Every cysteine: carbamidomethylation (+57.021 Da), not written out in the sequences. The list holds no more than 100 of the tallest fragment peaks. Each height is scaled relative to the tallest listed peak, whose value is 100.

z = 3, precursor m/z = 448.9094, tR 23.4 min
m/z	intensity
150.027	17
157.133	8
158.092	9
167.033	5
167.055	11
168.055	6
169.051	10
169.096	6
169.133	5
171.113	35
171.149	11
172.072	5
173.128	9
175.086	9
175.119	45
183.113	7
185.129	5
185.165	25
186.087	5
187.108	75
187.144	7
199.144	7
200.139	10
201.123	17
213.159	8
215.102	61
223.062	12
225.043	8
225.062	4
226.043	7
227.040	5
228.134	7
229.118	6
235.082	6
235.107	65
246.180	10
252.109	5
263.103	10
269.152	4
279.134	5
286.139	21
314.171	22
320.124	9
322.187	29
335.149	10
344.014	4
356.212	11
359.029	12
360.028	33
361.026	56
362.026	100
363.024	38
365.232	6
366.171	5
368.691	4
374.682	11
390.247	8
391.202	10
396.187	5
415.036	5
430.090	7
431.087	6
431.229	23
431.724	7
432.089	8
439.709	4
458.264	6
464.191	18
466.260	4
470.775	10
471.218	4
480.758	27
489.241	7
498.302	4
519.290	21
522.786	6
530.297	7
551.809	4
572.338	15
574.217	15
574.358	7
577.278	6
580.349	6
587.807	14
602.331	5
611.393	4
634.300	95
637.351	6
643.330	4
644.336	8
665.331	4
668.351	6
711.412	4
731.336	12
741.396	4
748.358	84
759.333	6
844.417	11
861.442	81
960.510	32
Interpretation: GIDVVLNDESKR - 0.99
Mods: none
Bond coverage: 8 of 11
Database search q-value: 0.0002
Matched peaks:
mz,ion
158.09,y1-NH3
171.11,b2
175.12,y1
286.14,b3
314.17,internal-DVV
366.17,y6-NH3^2
374.68,y6^2
390.25,y3
431.23,y7^2
466.26,b5-H2O
480.76,y8^2
519.29,y4
530.30,y9^2
587.81,y10^2
731.34,y6-NH3
748.36,y6
844.42,y7-NH3
861.44,y7
960.51,y8

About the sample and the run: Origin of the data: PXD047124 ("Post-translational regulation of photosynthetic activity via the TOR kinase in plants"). The sample derives from Nicotiana benthamiana. Experimental condition: material: leaf; treatment: biotin labelling; time: 30 min; extract: streptavidin enrichment of biotinylated proteins. The proteins had been digested by trypsin. Instrument used: Q Exactive. Fragmentation used: HCD.